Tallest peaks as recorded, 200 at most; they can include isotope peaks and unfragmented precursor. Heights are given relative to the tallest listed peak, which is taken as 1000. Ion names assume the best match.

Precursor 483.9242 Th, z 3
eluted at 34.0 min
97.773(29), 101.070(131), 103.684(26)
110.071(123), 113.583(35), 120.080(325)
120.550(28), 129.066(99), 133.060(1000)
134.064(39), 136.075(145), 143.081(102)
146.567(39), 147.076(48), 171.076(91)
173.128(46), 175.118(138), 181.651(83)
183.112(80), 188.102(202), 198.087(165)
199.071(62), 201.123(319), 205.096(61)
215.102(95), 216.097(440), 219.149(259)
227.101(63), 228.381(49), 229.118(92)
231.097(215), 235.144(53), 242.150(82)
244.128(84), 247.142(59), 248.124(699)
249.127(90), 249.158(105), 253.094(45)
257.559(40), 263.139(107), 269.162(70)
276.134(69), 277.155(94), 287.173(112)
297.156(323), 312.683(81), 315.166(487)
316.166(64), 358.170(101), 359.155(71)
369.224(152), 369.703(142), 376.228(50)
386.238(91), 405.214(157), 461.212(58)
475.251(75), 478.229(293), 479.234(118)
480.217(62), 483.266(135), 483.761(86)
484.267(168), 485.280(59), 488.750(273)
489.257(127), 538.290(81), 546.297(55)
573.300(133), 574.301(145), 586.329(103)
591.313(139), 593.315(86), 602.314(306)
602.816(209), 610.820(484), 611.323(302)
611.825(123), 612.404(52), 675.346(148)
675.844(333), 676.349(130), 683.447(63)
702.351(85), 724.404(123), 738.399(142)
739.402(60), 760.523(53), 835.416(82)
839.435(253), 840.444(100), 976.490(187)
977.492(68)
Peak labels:
ion	m/z
y1	175.118
y3	369.224
y6	724.404
y8	976.490
y8^2	488.750
y9^2	538.290
y11^2	602.314
y12^2	675.844
b2	247.142
b8	839.435
b6-18	593.315
b9-18^2	475.251
a2	219.149
int FGA	276.134
imm Q	101.070
imm H	110.071
imm F	120.080
y11^2 13C	602.816
y12^2 13C	676.349
b8 13C	840.444
y8 13C	977.492
Interpretation: VFGAVHDLQNPPR, probability 0.99
Modifications: none
Elemental formula: C65H100N20O18
Theoretical neutral mass: 1448.7524 Da
Precursor mass error: -1.2 ppm
Matched intensity: 26%
Observed mass: 1448.751 Da
Order not fixed by the main ion series: G3-A4, H6-D7, Q9-N10

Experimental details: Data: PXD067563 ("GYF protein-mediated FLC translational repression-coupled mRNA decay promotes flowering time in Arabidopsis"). Sample organism: Arabidopsis thaliana. Seedling protein extract pulled down with GFP-Trap agarose, on-bead trypsin digestion, C18 ZipTip desalting, LC-MS/MS on Orbitrap Eclipse. Sample conditions: material: seedlings; time: 1 week old; genotype: wild type; treatment: GFP-Trap pull-down; extract: GFP-Trap immunoprecipitate, on-bead digest. Digested with trypsin. Peptides were fragmented with HCD and the spectra were recorded on Orbitrap Eclipse.